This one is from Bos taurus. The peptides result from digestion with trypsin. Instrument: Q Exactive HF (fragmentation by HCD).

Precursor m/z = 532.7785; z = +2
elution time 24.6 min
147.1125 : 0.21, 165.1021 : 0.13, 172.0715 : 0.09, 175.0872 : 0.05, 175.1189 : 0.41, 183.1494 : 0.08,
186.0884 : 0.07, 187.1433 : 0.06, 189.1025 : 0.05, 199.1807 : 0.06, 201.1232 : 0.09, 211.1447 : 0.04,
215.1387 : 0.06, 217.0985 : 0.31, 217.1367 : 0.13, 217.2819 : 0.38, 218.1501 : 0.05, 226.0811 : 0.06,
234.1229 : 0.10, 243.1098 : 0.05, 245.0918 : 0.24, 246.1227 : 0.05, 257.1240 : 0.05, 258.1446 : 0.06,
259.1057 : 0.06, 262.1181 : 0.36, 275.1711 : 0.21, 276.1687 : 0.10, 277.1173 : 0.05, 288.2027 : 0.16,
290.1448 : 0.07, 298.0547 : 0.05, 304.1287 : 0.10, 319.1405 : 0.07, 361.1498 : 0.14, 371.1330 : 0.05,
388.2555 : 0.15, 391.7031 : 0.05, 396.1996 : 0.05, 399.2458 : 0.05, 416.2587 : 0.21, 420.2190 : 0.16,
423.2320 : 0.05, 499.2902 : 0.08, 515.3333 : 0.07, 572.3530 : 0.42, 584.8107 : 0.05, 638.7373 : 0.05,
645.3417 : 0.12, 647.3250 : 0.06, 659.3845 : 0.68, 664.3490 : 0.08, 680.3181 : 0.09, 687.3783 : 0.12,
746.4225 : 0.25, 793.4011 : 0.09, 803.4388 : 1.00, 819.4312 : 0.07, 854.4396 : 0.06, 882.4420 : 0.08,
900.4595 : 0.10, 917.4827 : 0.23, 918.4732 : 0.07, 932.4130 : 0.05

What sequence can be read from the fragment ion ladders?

Precursor m/z = 532.7785, charge = 2+, neutral mass = 1063.542 Da.

Start at 19.018 (water plus a proton) and follow the y series from the C-terminus:
y1 175.1189: +156.1011 = R
y2 288.2027: +113.0838 = L/I
y3 416.2587: +128.0560 = Q
y4 515.3333: +99.0746 = V
y5 572.3530: +57.0197 = G
y6 659.3845: +87.0315 = S
y7 746.4225: +87.0380 = S
y8 803.4388: +57.0163 = G
y9 917.4827: +114.0439 = N
Remaining mass between the last y ion and MH+: 147.07 = F

From a start of one proton (1.007), the b ions read from the N-terminal end:
b2 262.1181: +261.1108 = perhaps F + N (order unknown)
b3 319.1405: +57.0224 = G

The peptide comes out as FNGSSGVQLR, calculated mass 1063.541 Da. Caveat: nothing in these steps tells L from I.

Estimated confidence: firm
Fragment matches: NG internal at 172.07 | y1 at 175.12 | a2 at 234.12 | b2-NH3 at 245.09 | NGS internal at 259.11 | b2 at 262.12 | y2 at 288.20 | b3 at 319.14 | y3 at 416.26 | y4 at 515.33 | y5 at 572.35 | y6 at 659.38 | y7 at 746.42 | y8 at 803.44 | y9-NH3 at 900.46 | y9 at 917.48